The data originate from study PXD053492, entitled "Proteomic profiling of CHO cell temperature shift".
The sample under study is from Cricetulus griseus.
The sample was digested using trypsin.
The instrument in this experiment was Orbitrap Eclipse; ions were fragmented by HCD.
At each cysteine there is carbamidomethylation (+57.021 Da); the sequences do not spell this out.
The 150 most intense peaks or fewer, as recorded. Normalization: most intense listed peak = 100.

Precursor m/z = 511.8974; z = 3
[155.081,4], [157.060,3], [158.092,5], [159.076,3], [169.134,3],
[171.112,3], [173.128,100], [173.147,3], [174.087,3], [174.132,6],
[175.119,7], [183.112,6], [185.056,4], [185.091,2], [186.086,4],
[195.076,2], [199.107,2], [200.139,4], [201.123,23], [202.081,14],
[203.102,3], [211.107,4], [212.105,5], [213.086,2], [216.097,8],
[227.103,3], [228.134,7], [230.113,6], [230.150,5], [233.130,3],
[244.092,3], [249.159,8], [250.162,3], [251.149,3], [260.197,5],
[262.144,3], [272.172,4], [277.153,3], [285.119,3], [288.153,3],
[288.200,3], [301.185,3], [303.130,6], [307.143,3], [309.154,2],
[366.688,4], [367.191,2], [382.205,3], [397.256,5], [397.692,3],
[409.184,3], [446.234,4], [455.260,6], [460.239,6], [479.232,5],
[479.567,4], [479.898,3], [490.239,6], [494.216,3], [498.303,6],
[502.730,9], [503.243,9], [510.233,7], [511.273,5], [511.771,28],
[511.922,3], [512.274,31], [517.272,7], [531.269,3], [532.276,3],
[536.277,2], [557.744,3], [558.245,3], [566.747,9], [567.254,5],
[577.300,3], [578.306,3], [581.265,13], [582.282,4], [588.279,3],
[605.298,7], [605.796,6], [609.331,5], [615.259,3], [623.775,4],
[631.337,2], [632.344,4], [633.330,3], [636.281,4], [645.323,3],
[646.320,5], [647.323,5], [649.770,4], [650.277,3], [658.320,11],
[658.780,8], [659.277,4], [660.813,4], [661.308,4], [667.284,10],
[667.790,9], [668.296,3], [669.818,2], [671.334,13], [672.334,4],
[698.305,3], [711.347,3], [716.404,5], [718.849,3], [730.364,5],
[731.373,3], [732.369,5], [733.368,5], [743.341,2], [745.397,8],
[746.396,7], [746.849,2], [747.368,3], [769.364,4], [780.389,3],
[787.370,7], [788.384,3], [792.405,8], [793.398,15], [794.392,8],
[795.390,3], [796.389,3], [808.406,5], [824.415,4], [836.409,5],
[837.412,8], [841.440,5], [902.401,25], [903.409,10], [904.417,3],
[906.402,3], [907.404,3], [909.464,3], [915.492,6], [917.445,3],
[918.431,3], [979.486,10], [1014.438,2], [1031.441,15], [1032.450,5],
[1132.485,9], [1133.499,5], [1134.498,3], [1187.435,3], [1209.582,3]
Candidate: SLSNTEDECTHLK - confident
PTMs: only the fixed ones | Formula: C61H100N18O26S | Calculated mass: 1532.6777 Da | Mass error: -4.8 ppm | Intensity explained: 35% | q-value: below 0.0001 | Source protein: Sarcolemmal membrane-associated protein (Slmap, A0A8C2N259) | Order taken from the database: S1-L2, E8-C9, L12-K13
Marked peaks:
173.128  a2+
174.132  a2+ 13C
183.112  b2-H2O+
201.123  b2+
260.197  y2+
285.119  int SNT-H2O
288.153  b3+
303.130  int SNT
397.256  y3+
498.303  y4+
503.243  b5+
557.744  y9-H2O++
558.245  y9-H2O++ 13C
566.747  y9++
567.254  y9++ 13C
615.259  b6-NH3+
623.775  y10++
658.780  y11-NH3++
659.277  y11-NH3++ 13C
667.284  y11++
667.790  y11++ 13C
668.296  y11++ 13C2
769.364  y6-H2O+
787.370  y6+
902.401  y7+
903.409  y7+ 13C
904.417  y7+ 13C2
1031.441  y8+
1032.450  y8+ 13C
1132.485  y9+